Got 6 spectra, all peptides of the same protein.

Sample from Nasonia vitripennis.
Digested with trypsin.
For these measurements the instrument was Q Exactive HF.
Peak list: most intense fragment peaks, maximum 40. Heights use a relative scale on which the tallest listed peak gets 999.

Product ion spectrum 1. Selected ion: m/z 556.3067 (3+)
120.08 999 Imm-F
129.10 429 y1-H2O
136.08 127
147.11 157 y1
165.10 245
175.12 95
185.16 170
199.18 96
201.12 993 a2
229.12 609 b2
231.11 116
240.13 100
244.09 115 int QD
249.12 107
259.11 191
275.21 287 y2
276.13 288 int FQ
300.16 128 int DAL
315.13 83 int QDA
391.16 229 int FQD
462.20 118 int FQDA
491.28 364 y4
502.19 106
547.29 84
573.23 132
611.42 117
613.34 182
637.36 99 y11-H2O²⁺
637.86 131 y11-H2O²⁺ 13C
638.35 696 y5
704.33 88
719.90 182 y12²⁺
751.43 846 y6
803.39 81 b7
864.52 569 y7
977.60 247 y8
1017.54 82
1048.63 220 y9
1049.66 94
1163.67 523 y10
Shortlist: {"VEFQDALILFSEKK": 0.99}

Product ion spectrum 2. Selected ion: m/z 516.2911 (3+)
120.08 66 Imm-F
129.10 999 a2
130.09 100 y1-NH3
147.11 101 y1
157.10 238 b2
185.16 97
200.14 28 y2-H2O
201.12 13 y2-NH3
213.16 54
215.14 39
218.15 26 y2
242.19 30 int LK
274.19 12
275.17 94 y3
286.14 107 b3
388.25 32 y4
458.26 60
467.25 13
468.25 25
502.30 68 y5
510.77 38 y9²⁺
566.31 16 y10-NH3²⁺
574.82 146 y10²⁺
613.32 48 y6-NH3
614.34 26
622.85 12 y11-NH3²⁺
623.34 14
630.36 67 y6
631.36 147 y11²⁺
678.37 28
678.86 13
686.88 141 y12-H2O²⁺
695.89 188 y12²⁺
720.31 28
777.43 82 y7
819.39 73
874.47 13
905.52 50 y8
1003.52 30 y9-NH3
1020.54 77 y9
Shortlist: {"GVELKDKFQNIGAK": 0.99}

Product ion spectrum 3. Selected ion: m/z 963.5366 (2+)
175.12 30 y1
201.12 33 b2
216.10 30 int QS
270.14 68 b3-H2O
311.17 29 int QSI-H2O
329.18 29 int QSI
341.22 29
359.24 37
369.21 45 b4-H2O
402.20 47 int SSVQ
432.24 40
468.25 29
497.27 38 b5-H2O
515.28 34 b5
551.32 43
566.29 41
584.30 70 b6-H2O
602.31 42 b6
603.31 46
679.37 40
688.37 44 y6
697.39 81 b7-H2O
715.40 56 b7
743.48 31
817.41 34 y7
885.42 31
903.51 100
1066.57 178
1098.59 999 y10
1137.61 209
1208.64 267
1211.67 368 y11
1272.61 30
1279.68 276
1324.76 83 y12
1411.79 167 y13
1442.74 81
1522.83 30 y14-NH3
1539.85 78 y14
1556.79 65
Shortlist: {"ISSVQSIIPALELANSQR": 0.99}
Likely also present: VGLTNYAAAYC[Carbamidomethyl]TGLLLAR/2 at m/z 964.00, with y7 743.48, y8 903.51, y9 1066.57, y10 1137.61, y11 1208.64, y12 1279.68, y13 1442.74, y14 1556.79

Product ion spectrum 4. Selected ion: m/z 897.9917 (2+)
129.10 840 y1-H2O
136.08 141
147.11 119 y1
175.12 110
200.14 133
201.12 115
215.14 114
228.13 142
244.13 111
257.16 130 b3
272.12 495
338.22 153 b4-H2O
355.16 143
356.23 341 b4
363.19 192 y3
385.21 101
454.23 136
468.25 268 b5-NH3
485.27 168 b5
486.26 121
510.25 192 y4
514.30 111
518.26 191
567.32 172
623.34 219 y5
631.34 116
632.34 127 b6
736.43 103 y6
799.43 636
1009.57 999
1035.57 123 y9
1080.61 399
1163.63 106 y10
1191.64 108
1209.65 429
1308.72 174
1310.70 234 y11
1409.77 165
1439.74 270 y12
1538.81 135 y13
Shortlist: {"GAKVEFQDALILFSEK": 0.90}
Likely also present: DGVLTVEAPLPALGQGEK/2 at m/z 897.49, with b3 272.12, b4 385.21, b5 486.26, y5 518.26, y6 631.34, y8 799.43, y10 1009.57, y11 1080.61, y12 1209.65, y13 1308.72, y14 1409.77

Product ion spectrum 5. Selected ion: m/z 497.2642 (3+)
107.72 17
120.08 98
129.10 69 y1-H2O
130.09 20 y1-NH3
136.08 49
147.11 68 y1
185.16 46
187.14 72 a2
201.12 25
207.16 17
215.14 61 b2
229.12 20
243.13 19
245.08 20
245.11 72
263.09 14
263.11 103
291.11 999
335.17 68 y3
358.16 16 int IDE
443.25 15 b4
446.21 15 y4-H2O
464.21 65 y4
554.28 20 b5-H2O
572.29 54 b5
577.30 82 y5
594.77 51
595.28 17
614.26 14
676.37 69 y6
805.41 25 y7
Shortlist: {"TLIDELEVIEGMK": 0.99}

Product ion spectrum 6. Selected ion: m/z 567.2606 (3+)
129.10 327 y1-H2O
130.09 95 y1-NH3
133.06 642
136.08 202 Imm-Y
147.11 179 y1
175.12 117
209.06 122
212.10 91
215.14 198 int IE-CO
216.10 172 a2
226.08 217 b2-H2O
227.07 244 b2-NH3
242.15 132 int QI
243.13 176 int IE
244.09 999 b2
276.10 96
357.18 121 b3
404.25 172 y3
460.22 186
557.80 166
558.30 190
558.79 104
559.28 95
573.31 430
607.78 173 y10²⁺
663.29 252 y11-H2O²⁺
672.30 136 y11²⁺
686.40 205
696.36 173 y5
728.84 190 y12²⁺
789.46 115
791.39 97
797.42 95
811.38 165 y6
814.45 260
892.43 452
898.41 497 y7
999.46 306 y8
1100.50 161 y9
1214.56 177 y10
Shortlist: {"DQIENTTSDYEKEK": 0.99}

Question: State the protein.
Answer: Heat shock protein 60 (100114031, A0A7M7G1E7).

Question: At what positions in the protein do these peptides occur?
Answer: GVELKDKFQNIGAK (80-93), TLIDELEVIEGMK (203-215), GAKVEFQDALILFSEK (231-246), VEFQDALILFSEKK (234-247), ISSVQSIIPALELANSQR (248-265), DQIENTTSDYEKEK (373-386).

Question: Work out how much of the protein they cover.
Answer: 13% of the sequence (76 out of 572 residues).